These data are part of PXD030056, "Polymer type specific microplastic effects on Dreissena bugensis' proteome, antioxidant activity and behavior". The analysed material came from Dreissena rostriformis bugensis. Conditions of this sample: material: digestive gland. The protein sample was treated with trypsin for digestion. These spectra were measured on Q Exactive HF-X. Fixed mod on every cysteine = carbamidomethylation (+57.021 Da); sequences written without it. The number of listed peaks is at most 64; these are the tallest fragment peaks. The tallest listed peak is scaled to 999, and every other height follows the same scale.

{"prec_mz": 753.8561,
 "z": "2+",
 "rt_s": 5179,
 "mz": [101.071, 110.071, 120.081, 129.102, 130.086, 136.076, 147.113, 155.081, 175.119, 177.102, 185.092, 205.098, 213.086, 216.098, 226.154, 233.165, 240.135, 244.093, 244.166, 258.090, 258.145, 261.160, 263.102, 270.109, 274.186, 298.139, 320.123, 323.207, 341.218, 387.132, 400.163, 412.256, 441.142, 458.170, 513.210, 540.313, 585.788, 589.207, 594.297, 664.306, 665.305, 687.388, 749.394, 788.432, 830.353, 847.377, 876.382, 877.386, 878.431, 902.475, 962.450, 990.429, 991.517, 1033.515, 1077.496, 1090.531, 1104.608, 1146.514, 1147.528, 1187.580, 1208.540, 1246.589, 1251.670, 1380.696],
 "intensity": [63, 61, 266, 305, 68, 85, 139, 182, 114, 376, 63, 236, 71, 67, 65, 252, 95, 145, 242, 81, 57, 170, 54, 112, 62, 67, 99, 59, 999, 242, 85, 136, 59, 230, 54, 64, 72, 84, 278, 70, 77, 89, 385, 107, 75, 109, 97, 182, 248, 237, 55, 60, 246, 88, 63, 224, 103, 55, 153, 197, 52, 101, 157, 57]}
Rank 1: GFDPGMNTFQAPPK (prob. 0.99)
Mods: none | Molecular formula: C68H99N17O20S | Calculated mass: 1505.6973 Da | Mass error: +0.2 ppm | Cleavages seen: 12 of 13 | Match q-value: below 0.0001 | Stretches of unproven order: G1-F2
Interpreted peaks:
y1: 147.113
y2: 244.166
y3: 341.218
y4: 412.256
y5: 540.313
y6: 687.388
y7: 788.432
y8: 902.475
y9: 1033.515
y10: 1090.531
y11: 1187.580
y11^2: 594.297
b2: 205.098
b3: 320.123
y1-H2O: 129.102
y1-NH3: 130.086
y2-H2O: 226.154
y3-H2O: 323.207
y11-NH3^2: 585.788
a2: 177.102
internal PG: 155.081
internal DP-CO: 185.092
internal DP: 213.086
internal NT: 216.098
internal FD: 263.102
internal DPG: 270.109
internal PGMN: 400.163
immonium Q: 101.071
immonium F: 120.081